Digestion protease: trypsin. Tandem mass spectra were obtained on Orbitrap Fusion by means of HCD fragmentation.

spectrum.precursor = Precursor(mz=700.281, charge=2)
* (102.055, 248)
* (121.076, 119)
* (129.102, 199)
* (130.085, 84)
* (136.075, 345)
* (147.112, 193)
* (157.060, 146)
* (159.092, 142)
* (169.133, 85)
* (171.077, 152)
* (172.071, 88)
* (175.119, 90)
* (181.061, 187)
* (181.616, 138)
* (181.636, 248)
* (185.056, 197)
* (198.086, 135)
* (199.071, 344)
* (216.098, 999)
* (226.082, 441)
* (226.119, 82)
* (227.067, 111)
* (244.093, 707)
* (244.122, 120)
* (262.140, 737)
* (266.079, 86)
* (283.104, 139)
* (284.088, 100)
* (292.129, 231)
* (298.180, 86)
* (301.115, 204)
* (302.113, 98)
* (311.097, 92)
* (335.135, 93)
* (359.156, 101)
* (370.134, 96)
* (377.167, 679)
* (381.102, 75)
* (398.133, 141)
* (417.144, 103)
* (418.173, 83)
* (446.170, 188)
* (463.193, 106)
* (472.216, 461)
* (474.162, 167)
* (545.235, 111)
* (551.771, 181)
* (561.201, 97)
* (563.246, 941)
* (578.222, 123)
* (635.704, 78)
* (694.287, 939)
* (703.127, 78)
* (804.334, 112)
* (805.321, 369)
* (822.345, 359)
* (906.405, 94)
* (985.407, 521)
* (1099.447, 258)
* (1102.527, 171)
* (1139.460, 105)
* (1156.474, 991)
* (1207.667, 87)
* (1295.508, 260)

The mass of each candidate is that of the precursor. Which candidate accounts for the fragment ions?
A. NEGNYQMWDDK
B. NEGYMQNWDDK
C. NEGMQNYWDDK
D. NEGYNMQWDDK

NEGNYQMWDDK, labeled A. The counts of b and y ions that match are 12 for A, 8 for B, 8 for C and 10 for D.

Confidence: 0.99
Peak annotations:
102.055  Imm-E
129.102  y1-H2O
130.085  y1-NH3
136.075  Imm-Y
147.112  y1
159.092  Imm-W
172.071  internal GN
216.098  a2
226.082  b2-H2O
227.067  b2-NH3
244.093  b2
262.140  y2
283.104  b3-H2O
284.088  b3-NH3
292.129  internal YQ
301.115  b3
302.113  internal WD
335.135  internal GNY
359.156  y3-H2O
377.167  y3
398.133  b4-NH3
417.144  internal WDD
463.193  internal GNYQ
545.235  y4-H2O
563.246  y4
578.222  b5
694.287  y5
804.334  y6-H2O
805.321  y6-NH3
822.345  y6
985.407  y7
1099.447  y8
1156.474  y9